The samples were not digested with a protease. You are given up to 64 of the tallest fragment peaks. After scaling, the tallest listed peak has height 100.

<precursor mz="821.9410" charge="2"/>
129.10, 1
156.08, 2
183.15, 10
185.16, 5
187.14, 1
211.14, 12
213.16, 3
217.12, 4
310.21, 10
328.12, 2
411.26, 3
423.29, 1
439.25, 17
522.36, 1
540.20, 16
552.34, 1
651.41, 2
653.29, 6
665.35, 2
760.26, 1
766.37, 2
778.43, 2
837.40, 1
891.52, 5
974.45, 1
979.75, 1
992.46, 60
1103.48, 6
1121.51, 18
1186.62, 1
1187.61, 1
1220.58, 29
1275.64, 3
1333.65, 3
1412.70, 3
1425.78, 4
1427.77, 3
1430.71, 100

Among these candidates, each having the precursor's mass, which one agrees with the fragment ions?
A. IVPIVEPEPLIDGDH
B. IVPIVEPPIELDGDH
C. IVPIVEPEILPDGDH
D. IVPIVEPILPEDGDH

C - IVPIVEPEILPDGDH.

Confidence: 99%
Ion assignments: 156.08 is y1; 328.12 is y3; 540.20 is y5; 653.29 is y6; 766.37 is y7; 992.46 is y9; 1121.51 is y10; 1220.58 is y11; 1333.65 is y12; 1430.71 is y13; 213.16 is b2; 310.21 is b3; 423.29 is b4; 522.36 is b5; 651.41 is b6; 974.45 is y9-H2O; 1412.70 is y13-H2O; 185.16 is a2; 183.15 is int. PI-CO; 211.14 is int. PI; 439.25 is int. PIVE; 665.35 is int. PIVEPE